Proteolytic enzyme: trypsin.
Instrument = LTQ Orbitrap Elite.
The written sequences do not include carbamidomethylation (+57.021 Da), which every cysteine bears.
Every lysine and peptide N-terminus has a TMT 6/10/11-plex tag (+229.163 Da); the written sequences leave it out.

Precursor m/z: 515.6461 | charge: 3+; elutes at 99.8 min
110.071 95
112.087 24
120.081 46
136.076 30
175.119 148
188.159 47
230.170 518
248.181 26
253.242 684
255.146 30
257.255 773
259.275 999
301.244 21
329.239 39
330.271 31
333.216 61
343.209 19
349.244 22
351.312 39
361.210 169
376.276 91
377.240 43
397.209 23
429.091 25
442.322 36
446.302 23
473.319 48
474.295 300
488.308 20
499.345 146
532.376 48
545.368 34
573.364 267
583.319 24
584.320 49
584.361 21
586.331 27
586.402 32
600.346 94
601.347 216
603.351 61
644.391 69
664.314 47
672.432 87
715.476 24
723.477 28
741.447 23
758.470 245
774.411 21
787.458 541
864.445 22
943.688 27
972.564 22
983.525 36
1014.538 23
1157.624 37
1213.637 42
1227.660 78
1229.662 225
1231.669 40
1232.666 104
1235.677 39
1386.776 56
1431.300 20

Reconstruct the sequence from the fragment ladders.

In neutral form, the 3+ precursor at m/z 515.6461 has a mass of 1543.916 Da.

y series, C-terminal residue first, counted from water plus a proton (19.018):
y1 175.119: +156.101 = R
y2 532.376: +357.257 = K(+229.16)
y4 758.470: +226.094 = a gap that may be E + P (this step gives no order)
y6 972.564: +214.094 = a gap that may be D + V (this step gives no order)
End of the y ladder to MH+: 572.36 = an open gap

b ladder from the N-terminus, baseline proton = 1.007:
b1 361.210: +360.203 = M with the terminal +229.16
b2 474.295: +113.085 = L/I
b3 573.364: +99.069 = V
b4 672.432: +99.068 = V
b5 787.458: +115.026 = D

These singly charged ions give only part of the sequence: MLVVD<gap 226.094>KR. Mass does not tell L from I, so L stands for either.

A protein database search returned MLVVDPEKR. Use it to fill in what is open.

226.094: PE, 226.095 by calculation
The peptide's calculated mass is 1543.916 Da.

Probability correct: 0.99
Fragment assignments: 112.087 imm. R-NH3, 175.119 y1, 230.170 tag ion, 333.216 a1, 361.210 b1, 446.302 a2, 474.295 b2, 532.376 y2, 545.368 a3, 573.364 b3, 584.361 internal PEK, 644.391 y3-NH3, 672.432 b4, 741.447 y4-NH3, 758.470 y4, 787.458 b5, 972.564 y6